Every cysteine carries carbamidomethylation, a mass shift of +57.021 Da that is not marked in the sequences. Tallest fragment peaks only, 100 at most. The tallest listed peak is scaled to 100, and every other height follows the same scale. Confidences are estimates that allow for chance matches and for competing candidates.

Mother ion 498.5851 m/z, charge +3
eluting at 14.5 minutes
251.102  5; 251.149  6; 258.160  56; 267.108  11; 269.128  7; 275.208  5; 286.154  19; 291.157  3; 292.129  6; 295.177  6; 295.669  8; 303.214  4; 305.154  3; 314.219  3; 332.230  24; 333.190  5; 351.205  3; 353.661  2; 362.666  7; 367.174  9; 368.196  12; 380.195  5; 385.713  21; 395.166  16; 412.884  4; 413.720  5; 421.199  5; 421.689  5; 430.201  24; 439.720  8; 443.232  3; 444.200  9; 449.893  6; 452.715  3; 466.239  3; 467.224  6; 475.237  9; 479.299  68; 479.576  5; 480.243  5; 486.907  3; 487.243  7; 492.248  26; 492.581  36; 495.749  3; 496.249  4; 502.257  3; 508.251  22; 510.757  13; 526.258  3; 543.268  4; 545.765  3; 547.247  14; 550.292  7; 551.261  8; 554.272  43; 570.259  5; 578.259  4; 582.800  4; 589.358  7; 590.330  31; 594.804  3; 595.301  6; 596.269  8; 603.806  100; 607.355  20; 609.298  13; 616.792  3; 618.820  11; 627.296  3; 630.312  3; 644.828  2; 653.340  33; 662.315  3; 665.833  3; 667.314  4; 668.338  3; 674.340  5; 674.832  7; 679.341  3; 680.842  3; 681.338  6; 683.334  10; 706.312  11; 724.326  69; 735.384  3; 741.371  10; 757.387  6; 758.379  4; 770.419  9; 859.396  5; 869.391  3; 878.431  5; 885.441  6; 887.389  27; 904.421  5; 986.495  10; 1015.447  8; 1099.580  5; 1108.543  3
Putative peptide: GAEHITDYQFGKK [0.99]
PTMs: none
Elemental formula: C67H100N18O21
Matched intensity: 49%
Bond coverage: 11 of 12
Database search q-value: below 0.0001
Explained peaks: 275.208 y_2, 332.230 y_3, 479.299 y_4, 607.355 y_5, 770.419 y_6, 385.713 y_6++, 885.441 y_7, 443.232 y_7++, 986.495 y_8, 1099.580 y_9, 550.292 y_9++, 618.820 y_10++, 412.884 y_10+++, 683.334 y_11++, 479.576 y_12+++, 395.166 b_4, 508.251 b_5, 609.298 b_6, 305.154 b_6++, 724.326 b_7, 362.666 b_7++, 887.389 b_8, 444.200 b_8++, 1015.447 b_9, 314.219 y_3-H2O, 590.330 y_5-NH3, 295.669 y_5-NH3++, 674.340 y_11-H2O++, 674.832 y_11-NH3++, 706.312 b_7-H2O, 353.661 b_7-H2O++, 367.174 a_4, 859.396 a_8, 492.581 precursor-H2O+++, 251.149 internal HI, 267.108 internal EH, 292.129 internal YQ, 333.190 internal FGK, 380.195 internal EHI, 467.224 internal HITD

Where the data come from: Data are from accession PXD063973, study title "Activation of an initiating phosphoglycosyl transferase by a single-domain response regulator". The biological material was derived from Myxococcus xanthus DK 1622. Experimental condition: strain: DK1622 background; material: cells. Digested with trypsin. Instrument: Orbitrap Exploris 480, HCD.